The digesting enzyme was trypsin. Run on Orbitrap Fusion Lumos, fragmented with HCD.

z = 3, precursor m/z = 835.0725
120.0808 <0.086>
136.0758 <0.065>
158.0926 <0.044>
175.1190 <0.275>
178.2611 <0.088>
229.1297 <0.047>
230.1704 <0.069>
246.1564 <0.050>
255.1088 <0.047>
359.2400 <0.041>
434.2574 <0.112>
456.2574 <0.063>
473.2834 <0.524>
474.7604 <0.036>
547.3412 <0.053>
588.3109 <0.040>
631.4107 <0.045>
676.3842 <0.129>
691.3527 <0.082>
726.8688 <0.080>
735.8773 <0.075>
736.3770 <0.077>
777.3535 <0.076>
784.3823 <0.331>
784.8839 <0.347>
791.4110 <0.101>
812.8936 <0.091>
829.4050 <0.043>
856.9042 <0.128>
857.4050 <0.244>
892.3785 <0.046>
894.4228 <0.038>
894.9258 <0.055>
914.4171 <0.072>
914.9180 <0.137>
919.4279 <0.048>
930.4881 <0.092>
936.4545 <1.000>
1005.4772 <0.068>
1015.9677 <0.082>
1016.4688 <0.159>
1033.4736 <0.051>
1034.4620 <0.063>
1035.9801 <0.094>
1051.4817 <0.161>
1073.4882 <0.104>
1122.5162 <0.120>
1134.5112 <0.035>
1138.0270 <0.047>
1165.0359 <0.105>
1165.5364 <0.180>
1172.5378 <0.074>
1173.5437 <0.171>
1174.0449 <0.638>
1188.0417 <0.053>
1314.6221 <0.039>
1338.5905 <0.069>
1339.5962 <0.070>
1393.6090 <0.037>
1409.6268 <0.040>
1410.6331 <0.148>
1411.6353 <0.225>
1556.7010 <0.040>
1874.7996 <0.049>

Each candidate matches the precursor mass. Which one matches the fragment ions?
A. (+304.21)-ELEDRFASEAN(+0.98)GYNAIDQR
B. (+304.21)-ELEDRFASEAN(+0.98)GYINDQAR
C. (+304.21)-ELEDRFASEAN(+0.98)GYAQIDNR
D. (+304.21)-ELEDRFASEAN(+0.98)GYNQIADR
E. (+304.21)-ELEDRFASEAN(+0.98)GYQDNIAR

E = (+304.21)-ELEDRFASEAN(+0.98)GYQDNIAR.

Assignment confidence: 99%
Peak identities: y8 (936.4545), y4 (473.2834), b11^2 iso1 (784.8839), b11^2 (784.3823), y1 (175.1190), y15^2 iso1 (857.4050), y9 (1051.4817), b15^2 iso1 (1016.4688), y16^2 iso1 (914.9180), b3 (676.3842), y15^2 (856.9042), y10 (1122.5162), b1 (434.2574), b4 (791.4110), b5-NH3 (930.4881), b12^2 (812.8936), imm. F (120.0808), b9^2 (691.3527), b15^2 (1015.9677), b10^2 (726.8688), y16^2 (914.4171), y12 iso1 (1339.5962), y12 (1338.5905), imm. Y (136.0758), y4-NH3 (456.2574), y9-NH3 (1034.4620), b13^2 iso1 (894.9258), b2 (547.3412), y9-H2O (1033.4736), y2 (246.1564), y8-NH3 (919.4279), y2-NH3 (229.1297), y1-NH3 (158.0926), precursor-NH3^3 (829.4050), y3 (359.2400), y14 (1556.7010), y5 (588.3109), y13 (1409.6268), b13^2 (894.4228)